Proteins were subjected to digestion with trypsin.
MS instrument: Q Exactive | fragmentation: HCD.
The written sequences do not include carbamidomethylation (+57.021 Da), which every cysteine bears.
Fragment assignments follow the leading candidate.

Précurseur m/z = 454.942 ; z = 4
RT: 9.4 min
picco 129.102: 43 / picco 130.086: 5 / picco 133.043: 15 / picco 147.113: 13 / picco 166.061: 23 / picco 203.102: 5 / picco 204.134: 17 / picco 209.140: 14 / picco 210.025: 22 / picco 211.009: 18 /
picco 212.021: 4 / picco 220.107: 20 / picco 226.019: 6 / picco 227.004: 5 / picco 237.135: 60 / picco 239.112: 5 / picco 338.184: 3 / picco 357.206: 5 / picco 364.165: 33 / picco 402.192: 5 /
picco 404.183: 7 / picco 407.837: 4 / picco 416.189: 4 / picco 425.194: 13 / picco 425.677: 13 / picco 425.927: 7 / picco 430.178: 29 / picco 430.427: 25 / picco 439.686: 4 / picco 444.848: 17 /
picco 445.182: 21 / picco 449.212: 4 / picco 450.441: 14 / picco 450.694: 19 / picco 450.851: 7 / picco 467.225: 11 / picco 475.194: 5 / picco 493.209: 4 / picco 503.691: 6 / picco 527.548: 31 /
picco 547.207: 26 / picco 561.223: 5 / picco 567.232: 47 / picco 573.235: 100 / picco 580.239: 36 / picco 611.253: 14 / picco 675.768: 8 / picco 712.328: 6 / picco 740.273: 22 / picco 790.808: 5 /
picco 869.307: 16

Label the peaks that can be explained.
* 147.113 = y_1 +K
* 204.134 = y_2 +G
* 364.165 = y_3 +C
* 493.209 = y_4 +E
* 580.239 = y_5 +S
* 740.273 = y_6 +C
* 869.307 = y_7 +E
* 503.691 = y_8^2+ +H
* 547.207 = y_9^2+ +S
* 611.253 = y_10^2+ +K
* 407.837 = y_10^3+
* 675.768 = y_11^2+ +E
* 450.851 = y_11^3+
* 527.548 = y_13^3+ +TE
* 573.235 = y_14^3+ +H
* 430.178 = y_14^4+
* 237.135 = b_2 +VH
* 338.184 = b_3 +T
* 467.225 = b_4 +E
* 129.102 = y_1-H2O
* 130.086 = y_1-NH3
* 475.194 = y_4-H2O
* 449.212 = b_4-H2O
* 209.140 = a_2
* 450.441 = parent-H2O^4+
* 239.112 = int HT
* 133.043 = C(cam) immonium
* 430.427 = y_14^4+ isotope
* 450.694 = parent-H2O^4+ isotope

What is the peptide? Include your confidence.
  VHTEEKSHECSECGK 90%